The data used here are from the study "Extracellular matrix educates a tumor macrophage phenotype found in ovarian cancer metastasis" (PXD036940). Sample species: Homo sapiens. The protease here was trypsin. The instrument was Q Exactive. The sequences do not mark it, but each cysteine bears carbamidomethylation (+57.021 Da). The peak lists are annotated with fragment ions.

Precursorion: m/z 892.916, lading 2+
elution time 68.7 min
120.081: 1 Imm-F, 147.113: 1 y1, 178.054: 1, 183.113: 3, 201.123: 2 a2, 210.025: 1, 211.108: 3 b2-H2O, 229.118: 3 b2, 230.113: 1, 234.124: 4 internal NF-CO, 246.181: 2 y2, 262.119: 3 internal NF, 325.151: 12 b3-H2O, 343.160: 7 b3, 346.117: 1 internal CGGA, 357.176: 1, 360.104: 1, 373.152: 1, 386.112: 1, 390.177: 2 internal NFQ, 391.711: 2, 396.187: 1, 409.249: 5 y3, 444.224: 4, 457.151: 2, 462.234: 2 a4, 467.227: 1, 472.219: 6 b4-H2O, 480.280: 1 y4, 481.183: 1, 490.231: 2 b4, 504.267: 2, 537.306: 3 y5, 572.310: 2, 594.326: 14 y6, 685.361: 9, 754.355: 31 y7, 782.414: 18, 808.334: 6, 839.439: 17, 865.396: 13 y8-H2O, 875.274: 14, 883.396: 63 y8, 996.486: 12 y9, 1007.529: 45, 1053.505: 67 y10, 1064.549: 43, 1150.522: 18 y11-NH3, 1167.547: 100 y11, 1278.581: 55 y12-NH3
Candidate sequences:
1. EVNFQNGIECGGAYVK - 99%
Mods: only the fixed ones; Formula: C77H117N21O26S; Theoretical neutral mass: 1783.8199 Da; Intensity explained: 71%; Bond coverage: 14 of 15; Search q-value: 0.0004; Protein: Calnexin (CANX, P27824); Position in protein: 151-166; Precursor neutral mass: 1783.817 Da; Termini: one end was not made by the enzyme